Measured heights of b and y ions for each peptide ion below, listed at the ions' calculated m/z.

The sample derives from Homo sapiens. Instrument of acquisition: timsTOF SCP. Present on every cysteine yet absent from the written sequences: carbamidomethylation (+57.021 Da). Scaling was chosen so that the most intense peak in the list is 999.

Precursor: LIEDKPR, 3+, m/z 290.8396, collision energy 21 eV
* 272.172:880 [y2]
* 300.174:632 [b5²⁺]
* 379.214:321 [y6²⁺]
* 400.267:376 [y3]
* 515.294:999 [y4]
* 644.336:348 [y5]
* 757.420:82 [y6]

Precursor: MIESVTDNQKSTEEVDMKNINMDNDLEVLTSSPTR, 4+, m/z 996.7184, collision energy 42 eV
* 460.251:105 [y4]
* 547.283:494 [y5]
* 560.275:999 [b5]
* 648.331:810 [y6]
* 667.816:599 [b12²⁺]
* 732.338:589 [b13²⁺]
* 761.415:105 [y7]
* 989.526:210 [y9]
* 1146.546:610 [b10]

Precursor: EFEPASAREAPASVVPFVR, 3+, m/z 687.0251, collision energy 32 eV
* 259.658:152 [y4²⁺]
* 277.118:88 [b2]
* 309.192:315 [y5²⁺]
* 406.161:130 [b3]
* 421.256:72 [y3]
* 486.287:253 [y9²⁺]
* 503.214:105 [b4]
* 518.309:739 [y4]
* 521.806:68 [y10²⁺]
* 544.754:29 [b10²⁺]
* 574.251:86 [b5]
* 593.280:66 [b11²⁺]
* 617.377:173 [y5]
* 628.799:59 [b12²⁺]
* 661.283:72 [b6]
* 664.378:15 [y12²⁺]
* 672.315:86 [b13²⁺]
* 699.896:168 [y13²⁺]
* 716.445:114 [y6]
* 743.412:303 [y14²⁺]
* 771.383:110 [b15²⁺]
* 778.931:91 [y15²⁺]
* 803.477:184 [y7]
* 827.457:999 [y16²⁺]
* 874.515:59 [y8]
* 891.979:160 [y17²⁺]
* 971.567:279 [y9]
* 1042.604:29 [y10]
* 1088.501:74 [b10]
* 1442.691:58 [b14]

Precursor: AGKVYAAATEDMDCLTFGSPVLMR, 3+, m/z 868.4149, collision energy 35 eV
* 306.159:500 [y2]
* 366.706:377 [b8²⁺]
* 419.243:237 [y3]
* 504.271:532 [y9²⁺]
* 519.293:221 [b5]
* 590.330:426 [b6]
* 615.365:328 [y5]
* 640.828:377 [y11²⁺]
* 661.367:385 [b7]
* 702.397:352 [y6]
* 732.404:401 [b8]
* 742.313:393 [b14²⁺]
* 759.418:999 [y7]
* 798.855:549 [b15²⁺]
* 833.452:729 [b9]
* 849.379:516 [b16²⁺]
* 906.487:311 [y8]
* 962.494:213 [b10]
* 1007.534:704 [y9]
* 1043.466:197 [b20²⁺]
* 1120.618:254 [y10]
* 1124.508:344 [y20²⁺]
* 1208.562:197 [b12]
* 1323.589:74 [b13]

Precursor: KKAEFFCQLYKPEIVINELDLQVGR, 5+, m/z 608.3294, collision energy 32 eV
* 257.197:204 [b2]
* 331.209:863 [y3]
* 459.267:999 [y4]
* 572.352:507 [y5]
* 576.797:466 [b9²⁺]
* 604.345:146 [b5]
* 658.329:225 [b10²⁺]
* 687.378:586 [y6]
* 751.414:272 [b6]
* 800.462:209 [y7]
* 835.424:94 [b13²⁺]
* 891.966:366 [b14²⁺]
* 929.505:225 [y8]
* 941.500:340 [b15²⁺]
* 998.042:78 [b16²⁺]
* 1039.503:162 [b8]
* 1043.548:209 [y9]

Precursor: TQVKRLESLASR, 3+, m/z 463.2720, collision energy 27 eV
* 223.640:525 [y4²⁺]
* 230.114:605 [b2]
* 329.182:598 [b3]
* 333.188:999 [y3]
* 363.735:321 [b6²⁺]
* 446.272:445 [y4]
* 457.277:693 [b4]
* 466.270:678 [y8²⁺]
* 528.314:80 [b9²⁺]
* 530.317:802 [y9²⁺]
* 533.304:970 [y5]
* 563.833:569 [b10²⁺]
* 579.851:999 [y10²⁺]
* 643.881:445 [y11²⁺]
* 662.347:503 [y6]
* 775.431:299 [y7]

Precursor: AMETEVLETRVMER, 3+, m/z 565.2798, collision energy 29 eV
* 203.085:259 [b2]
* 396.213:610 [y6²⁺]
* 433.175:541 [b4]
* 435.202:610 [y3]
* 460.735:526 [y7²⁺]
* 517.277:717 [y8²⁺]
* 534.270:267 [y4]
* 562.218:297 [b5]
* 566.811:572 [y9²⁺]
* 631.332:732 [y10²⁺]
* 681.856:999 [y11²⁺]
* 746.377:640 [y12²⁺]
* 774.370:259 [b7]
* 811.897:412 [y13²⁺]
* 903.413:450 [b8]